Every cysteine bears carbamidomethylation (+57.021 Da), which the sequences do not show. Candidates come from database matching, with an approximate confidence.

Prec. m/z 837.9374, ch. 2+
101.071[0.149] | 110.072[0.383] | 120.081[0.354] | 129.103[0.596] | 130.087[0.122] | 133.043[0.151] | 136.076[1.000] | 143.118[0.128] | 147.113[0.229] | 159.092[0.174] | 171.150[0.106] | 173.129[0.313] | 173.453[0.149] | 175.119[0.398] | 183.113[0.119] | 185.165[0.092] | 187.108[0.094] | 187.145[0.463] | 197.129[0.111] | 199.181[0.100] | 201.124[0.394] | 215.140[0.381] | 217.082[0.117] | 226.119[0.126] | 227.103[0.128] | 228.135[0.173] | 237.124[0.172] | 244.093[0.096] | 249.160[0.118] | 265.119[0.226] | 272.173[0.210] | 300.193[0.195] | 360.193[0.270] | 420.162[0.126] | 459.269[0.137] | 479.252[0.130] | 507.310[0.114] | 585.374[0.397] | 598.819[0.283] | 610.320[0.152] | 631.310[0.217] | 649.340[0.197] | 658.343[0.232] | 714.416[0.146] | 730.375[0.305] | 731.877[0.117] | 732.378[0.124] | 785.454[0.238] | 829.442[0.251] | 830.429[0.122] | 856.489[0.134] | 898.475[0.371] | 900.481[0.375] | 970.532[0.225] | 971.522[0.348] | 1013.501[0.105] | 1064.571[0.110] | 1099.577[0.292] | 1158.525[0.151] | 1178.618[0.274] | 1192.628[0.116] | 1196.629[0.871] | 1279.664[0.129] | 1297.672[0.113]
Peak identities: 175.119 y_1 +R | 585.374 y_5 | 714.416 y_6 +E | 785.454 y_7 +A | 856.489 y_8 +A | 970.532 y_9 +N | 1099.577 y_10 +E | 1196.629 y_11 +P | 598.819 y_11^2+ | 1297.672 y_12 +T | 649.340 y_12^2+ | 215.140 b_2 +LT | 479.252 b_4 +YT | 1178.618 y_11-H2O | 1279.664 y_12-H2O | 197.129 b_2-H2O | 360.193 b_3-H2O | 187.145 a_2 | 173.129 int. IS-CO | 183.113 int. IS-H2O | 201.124 int. IS | 227.103 int. PE | 237.124 int. TY-CO | 244.093 int. EN | 265.119 int. TY | 136.076 immonium Y
Possible sequences:
1. LTYTPENAAEPIISR (99%)
Calculated monoisotopic mass: 1673.8625 Da; Error: -1.3 ppm; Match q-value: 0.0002; Stretches of unproven order: L1-T2, P11-S14

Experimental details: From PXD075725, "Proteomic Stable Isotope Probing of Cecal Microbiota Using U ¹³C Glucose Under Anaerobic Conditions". Sample conditions: organism: mouse cecal microbiota; treatment: 100% U-13C glucose labelling; medium: deoxygenated M9 medium with 0.3 g/L sodium thioglycolate; setting: anaerobic incubation. Enzymatic digestion was performed using trypsin. Acquired on Orbitrap Fusion Lumos with HCD.